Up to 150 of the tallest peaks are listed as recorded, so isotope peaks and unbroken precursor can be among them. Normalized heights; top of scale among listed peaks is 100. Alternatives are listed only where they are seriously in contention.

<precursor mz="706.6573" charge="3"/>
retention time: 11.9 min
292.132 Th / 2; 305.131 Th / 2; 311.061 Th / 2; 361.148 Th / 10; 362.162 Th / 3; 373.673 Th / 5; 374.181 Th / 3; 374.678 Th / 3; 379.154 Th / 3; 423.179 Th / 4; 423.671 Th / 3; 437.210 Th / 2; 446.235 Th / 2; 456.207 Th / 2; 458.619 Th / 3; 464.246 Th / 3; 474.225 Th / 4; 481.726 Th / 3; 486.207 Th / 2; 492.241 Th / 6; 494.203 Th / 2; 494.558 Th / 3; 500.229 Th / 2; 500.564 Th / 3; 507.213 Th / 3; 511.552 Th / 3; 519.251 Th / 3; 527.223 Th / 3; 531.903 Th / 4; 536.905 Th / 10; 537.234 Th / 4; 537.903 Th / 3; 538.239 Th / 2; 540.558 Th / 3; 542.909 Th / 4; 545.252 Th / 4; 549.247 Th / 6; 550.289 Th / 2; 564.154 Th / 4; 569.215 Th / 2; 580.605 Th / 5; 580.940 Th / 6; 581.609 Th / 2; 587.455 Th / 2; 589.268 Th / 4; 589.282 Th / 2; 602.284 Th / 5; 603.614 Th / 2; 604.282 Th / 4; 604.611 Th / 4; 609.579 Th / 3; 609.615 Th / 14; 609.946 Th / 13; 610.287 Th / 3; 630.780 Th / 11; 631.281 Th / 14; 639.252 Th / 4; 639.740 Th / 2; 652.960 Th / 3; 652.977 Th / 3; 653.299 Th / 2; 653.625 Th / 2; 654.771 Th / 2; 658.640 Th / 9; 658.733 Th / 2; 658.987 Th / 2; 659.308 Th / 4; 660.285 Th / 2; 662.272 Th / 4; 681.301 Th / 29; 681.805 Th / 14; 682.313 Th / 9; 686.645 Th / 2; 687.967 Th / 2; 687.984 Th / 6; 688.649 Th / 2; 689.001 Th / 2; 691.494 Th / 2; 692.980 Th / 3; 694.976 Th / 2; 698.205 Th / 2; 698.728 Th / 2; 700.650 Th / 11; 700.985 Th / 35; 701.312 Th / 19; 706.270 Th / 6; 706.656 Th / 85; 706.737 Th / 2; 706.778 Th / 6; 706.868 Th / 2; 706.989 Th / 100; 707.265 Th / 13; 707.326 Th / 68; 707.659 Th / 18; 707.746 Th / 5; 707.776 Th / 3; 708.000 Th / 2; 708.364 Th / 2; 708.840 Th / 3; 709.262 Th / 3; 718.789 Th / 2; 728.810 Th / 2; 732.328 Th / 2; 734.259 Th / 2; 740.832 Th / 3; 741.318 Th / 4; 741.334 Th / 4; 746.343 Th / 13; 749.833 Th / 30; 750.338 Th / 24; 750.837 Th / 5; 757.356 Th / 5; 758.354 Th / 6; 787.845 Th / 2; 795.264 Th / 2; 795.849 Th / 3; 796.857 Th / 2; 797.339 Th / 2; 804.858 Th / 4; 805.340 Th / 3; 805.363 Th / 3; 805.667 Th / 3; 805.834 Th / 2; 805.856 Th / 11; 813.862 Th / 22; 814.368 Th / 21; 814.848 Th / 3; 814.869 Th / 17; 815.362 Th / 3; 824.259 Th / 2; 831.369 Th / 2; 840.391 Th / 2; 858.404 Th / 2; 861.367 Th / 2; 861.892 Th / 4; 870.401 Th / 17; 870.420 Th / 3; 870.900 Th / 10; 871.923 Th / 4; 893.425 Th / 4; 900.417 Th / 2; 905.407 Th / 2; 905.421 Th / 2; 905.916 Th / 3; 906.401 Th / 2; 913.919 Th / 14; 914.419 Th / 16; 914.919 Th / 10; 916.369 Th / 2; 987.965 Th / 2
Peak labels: precursor+++ (706.656) | precursor-NH3+++ (700.985) | y12++ (749.833) | y11++ (681.301) | y12++ isotope (750.338) | y13++ (813.862) | y13++ isotope (814.368) | y13++ 2nd isotope (814.869) | y15++ isotope (914.419) | y11++ isotope (681.805) | y10++ isotope (631.281) | y15+++ (609.615) | y15++ (913.919) | y6+ (746.343) | y15+++ isotope (609.946) | precursor-H2O+++ (700.650) | y10++ (630.780) | y15++ 2nd isotope (914.919) | b4-H2O+ (361.148) | y11++ 2nd isotope (682.313) | y16+++ (658.640) | y9++ (549.247) | b5+ (492.241) | y12++ 2nd isotope (750.837) | b7+ (757.356) | b6-H2O+ (602.284) | y6++ (373.673) | b5-H2O+ (474.225) | y13-H2O++ (804.858) | y12-NH3++ (741.334) | y14-NH3++ (861.892) | y12-H2O++ (740.832) | y13-NH3++ (805.340) | a5+ (464.246) | b16-H2O++ (905.916) | b4+ (379.154) | y14++ (870.420) | y13-H2O++ isotope (805.363) | y3+ (446.235) | y13-NH3++ isotope (805.834) | b8-H2O+ (840.391) | b8+ (858.404) | y7+ (861.367) | y15-NH3++ (905.421) | b16-NH3++ (906.401)
Proposed sequence: GSFSIQHTYHVDANDRDR, near certain
Mods: none
Molecular formula: C89H132N30O31
Precursor error: -8.2 ppm
Backbone bonds with an ion: 11 of 17
Order not shown by the fragments: G1-S2, H10-V11, A13-D15, R16-R18

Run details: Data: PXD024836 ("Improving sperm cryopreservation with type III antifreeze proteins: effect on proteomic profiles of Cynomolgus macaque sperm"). Sample details: organism: Macaca fascicularis; material: sperm. Proteins were proteolysed with trypsin. Instrument = timsTOF Pro.